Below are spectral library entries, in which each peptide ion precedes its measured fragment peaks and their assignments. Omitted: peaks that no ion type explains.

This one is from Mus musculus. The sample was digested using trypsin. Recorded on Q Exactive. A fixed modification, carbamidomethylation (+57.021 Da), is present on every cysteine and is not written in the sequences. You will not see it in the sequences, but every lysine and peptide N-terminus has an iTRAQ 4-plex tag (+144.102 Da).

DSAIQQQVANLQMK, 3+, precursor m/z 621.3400
101.071	24	imm Q
145.109	22	tag ion
186.087	12	internal-AN
257.124	20	internal-QQ
260.136	14	b(1)
291.215	57	y(1)
390.211	21	a(3)
418.206	100	b(3)
422.256	57	y(2)
503.296	17	a(4)
531.290	100	b(4)
533.288	30	y(3)-NH3
550.314	22	y(3)
659.349	62	b(5)
663.400	18	y(4)
777.441	20	y(5)
787.409	24	b(6)
831.453	10	y(6)-NH3
848.480	37	y(6)
915.468	22	b(7)
947.547	10	y(7)
Match probability: 99%

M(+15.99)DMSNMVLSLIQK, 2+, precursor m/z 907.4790
101.071	10	imm Q
145.109	57	tag ion
291.214	100	y(1)
292.145	9	b(1)
343.173	51	b(2)-CH4SO
401.265	21	y(2)-H2O
402.246	60	y(2)-NH3
407.172	24	b(2)
419.273	45	y(2)
474.213	19	b(3)-CH4SO
532.358	49	y(3)
538.212	9	b(3)
645.441	21	y(4)
675.288	54	b(5)-CH4SO
732.473	37	y(5)
739.286	29	b(5)
806.330	50	b(6)-CH4SO
845.559	30	y(6)
870.327	32	b(6)
875.478	8	p-CH4SO^2+
905.397	41	b(7)-CH4SO
944.626	10	y(7)
969.399	17	b(7)
1018.482	12	b(8)-CH4SO
1075.670	8	y(8)
Match probability: 95%

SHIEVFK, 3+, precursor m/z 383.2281
102.055	12	imm E
110.071	37	imm H
120.081	32	imm F
145.109	27	tag ion
185.104	10	b(2)^2+
204.145	4	a(1)
215.139	5	internal-IE-CO
232.141	18	b(1)
243.134	4	internal-IE
291.215	100	y(1)
306.168	5	b(4)^2+
341.205	17	a(2)
351.190	21	b(2)-H2O
369.200	64	b(2)
438.283	74	y(2)
454.290	5	a(3)
482.285	8	b(3)
537.352	14	y(3)
611.327	6	b(4)
648.385	7	y(4)-H2O
666.395	5	y(4)
Match probability: 99%

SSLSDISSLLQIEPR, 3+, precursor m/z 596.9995
101.071	7	imm Q
145.109	7	tag ion
158.092	5	y(1)-NH3
175.119	32	y(1)
201.123	5	internal-SL
242.149	12	internal-LQ
255.145	15	y(2)-NH3
272.172	70	y(2)
312.677	6	y(5)-H2O^2+
319.173	5	b(2)
401.215	8	y(3)
404.263	5	a(3)
432.259	10	b(3)
501.279	5	b(4)-H2O
514.298	26	y(4)
616.306	7	b(5)-H2O
624.348	5	y(5)-H2O
625.330	10	y(5)-NH3
634.317	100	b(5)
642.356	40	y(5)
747.401	17	b(6)
755.441	38	y(6)
816.423	12	b(7)-H2O
834.434	7	b(7)
868.525	7	y(7)
903.456	31	b(8)-H2O
955.554	10	y(8)
1016.541	7	b(9)-H2O
1042.588	7	y(9)
Match probability: 99%